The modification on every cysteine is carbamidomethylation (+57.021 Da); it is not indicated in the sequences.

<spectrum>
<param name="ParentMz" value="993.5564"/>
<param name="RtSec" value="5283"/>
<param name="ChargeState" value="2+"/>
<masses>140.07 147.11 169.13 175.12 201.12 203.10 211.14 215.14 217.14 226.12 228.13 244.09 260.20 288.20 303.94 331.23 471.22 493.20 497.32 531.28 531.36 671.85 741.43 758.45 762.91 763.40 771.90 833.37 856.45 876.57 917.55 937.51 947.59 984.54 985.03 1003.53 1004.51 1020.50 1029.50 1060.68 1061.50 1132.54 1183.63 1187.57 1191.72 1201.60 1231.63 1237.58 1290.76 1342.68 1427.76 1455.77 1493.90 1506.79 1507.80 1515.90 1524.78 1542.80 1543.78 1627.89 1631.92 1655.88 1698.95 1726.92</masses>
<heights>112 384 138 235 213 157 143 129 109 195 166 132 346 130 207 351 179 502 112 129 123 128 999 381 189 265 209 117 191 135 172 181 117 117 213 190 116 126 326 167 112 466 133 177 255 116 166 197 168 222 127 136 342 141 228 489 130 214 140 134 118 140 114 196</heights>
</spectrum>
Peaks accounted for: none
Best candidate: unassigned

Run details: Source organism: Mus musculus. Proteins were subjected to digestion with trypsin. Setup: Q Exactive HF, HCD.